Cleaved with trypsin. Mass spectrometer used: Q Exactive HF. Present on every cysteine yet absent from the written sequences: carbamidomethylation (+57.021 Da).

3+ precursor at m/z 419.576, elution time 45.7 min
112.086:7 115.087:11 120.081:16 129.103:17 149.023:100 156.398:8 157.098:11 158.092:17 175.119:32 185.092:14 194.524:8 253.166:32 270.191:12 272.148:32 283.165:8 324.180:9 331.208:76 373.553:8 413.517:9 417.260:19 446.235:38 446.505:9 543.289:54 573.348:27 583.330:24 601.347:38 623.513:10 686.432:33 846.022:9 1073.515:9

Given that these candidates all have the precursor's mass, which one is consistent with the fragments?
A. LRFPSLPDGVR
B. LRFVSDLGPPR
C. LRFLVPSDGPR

A, LRFPSLPDGVR. b and y ions matched to peaks: 8 for A, 3 for B and 3 for C.

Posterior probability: 99%
What each peak is: 112.086 Imm-R-NH3; 120.081 Imm-F; 129.103 GV-CO internal; 157.098 GV internal; 158.092 y_1-NH3; 175.119 y_1; 185.092 PS internal; 253.166 b_2-NH3; 270.191 b_2; 272.148 y_5^2; 331.208 y_3; 417.260 b_3; 446.235 y_4; 543.289 y_5; 573.348 a_5; 583.330 b_5-H2O; 601.347 b_5